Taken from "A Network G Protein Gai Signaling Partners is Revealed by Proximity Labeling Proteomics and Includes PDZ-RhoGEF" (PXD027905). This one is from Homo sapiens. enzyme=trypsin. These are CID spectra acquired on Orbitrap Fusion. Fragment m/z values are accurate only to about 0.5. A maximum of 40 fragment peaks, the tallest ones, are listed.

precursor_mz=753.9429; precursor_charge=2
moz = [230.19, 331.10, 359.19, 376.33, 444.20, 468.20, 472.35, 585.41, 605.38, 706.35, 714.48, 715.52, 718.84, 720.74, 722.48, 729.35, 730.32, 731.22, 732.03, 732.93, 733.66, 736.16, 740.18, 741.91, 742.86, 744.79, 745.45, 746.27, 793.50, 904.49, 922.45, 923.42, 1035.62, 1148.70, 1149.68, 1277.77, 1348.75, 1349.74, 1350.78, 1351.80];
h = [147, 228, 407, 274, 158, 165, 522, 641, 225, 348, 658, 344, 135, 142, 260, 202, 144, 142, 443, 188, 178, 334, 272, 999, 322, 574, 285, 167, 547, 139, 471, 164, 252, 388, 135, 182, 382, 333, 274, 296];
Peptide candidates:
1. [+229.1629]-ELIESTTQK[+229.1629] [confident]
Modified residues: a TMT 6/10/11-plex tag on the N-terminus and a TMT 6/10/11-plex tag on K9
Molecular formula: C60[13C]8H117N13[15N]2O22
Precursor error: +0.4 ppm
Explained intensity: 50%
Species: Homo sapiens
Residues whose order the peaks leave open: T7-Q8
Peak assignments: [(376.33, "y1"), (605.38, "y3"), (706.35, "y4"), (793.50, "y5"), (922.45, "y6"), (1035.62, "y7"), (1148.70, "y8"), (359.19, "b1"), (472.35, "b2"), (585.41, "b3"), (714.48, "b4"), (904.49, "y6-H2O"), (444.20, "a2"), (744.79, "prec-H2O^2"), (715.52, "b4 M+1"), (923.42, "y6 M+1"), (1149.68, "y8 M+1")]